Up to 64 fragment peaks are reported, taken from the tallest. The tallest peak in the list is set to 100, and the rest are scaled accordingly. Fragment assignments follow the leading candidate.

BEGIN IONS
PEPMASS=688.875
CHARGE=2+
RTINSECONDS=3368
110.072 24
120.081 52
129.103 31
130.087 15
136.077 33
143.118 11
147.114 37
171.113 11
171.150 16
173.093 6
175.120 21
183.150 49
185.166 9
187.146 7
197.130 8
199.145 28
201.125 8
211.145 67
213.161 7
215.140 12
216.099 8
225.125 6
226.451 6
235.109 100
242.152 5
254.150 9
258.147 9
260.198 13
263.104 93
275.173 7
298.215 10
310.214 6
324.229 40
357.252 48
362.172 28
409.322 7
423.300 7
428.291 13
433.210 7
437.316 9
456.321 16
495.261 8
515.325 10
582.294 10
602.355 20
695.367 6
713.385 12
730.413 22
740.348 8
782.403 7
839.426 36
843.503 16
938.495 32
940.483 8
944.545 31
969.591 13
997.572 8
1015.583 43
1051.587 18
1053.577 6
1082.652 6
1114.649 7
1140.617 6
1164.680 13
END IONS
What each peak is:
y1: 147.11
y2: 260.20
y3: 357.25
y4: 428.29
y5: 515.33
y6: 602.36
y7: 730.41
y8: 843.50
y9: 944.55
y10: 1015.58
y11: 1114.65
b2: 263.10
b3: 362.17
b4: 433.21
y1-H2O: 129.10
y1-NH3: 130.09
y7-NH3: 713.39
y10-H2O: 997.57
a2: 235.11
int VA-CO: 143.12
int VA: 171.11
int AT: 173.09
int PI-CO: 183.15
int TL-CO: 187.15
int TL-H2O: 197.13
int PI: 211.15
int TL: 215.14
int QS: 216.10
int LQ: 242.15
immonium F: 120.08
Suggested sequence: DFVATLQSSAPIK
Assignment confidence: secure, 99%
Elemental formula: C62H101N15O20 | Theoretical neutral mass: 1375.7347 Da | Explained intensity: 64% | Backbone bonds with an ion: 11 of 12 | Neutral mass: 1375.735 Da

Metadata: The proteins underwent trypsin digestion. Which fragmentation method? HCD.